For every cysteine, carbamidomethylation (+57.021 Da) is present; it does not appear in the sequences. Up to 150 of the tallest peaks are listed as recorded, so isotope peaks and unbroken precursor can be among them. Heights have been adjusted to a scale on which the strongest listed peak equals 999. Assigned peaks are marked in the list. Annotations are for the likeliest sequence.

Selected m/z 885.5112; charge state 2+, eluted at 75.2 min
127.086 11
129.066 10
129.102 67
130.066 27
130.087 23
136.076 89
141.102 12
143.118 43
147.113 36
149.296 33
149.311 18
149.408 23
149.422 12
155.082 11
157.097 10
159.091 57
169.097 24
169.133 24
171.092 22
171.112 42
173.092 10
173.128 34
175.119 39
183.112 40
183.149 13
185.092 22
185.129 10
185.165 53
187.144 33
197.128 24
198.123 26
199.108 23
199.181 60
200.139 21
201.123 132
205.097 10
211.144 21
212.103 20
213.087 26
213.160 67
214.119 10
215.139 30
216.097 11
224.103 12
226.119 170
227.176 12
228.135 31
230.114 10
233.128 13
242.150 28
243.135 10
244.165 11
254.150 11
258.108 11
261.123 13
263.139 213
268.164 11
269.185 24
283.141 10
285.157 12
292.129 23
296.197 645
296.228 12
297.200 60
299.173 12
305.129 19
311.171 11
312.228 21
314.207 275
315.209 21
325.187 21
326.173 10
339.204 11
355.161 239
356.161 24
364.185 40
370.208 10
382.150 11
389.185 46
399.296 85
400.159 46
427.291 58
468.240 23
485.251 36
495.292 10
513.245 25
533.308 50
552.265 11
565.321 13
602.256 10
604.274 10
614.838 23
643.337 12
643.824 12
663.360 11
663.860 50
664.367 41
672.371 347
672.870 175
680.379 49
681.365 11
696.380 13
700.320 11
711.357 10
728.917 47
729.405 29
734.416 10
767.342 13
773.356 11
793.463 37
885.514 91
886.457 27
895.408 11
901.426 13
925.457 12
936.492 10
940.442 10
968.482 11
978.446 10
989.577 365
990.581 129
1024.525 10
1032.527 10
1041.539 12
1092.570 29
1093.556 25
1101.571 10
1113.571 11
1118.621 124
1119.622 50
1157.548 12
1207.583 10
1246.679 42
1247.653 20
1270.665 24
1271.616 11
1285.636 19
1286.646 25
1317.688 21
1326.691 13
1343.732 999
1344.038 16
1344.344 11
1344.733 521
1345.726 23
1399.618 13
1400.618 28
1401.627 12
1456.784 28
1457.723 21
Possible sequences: no peptide assigned
Precursor neutral mass: 1769.008 Da

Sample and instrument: Biological source: Psylliodes chrysocephalus. Sample conditions: material: whole body, adult females (pool of 4). Cleavage enzyme: trypsin. The peptide ions were fragmented by HCD; the mass spectrometer was Q Exactive.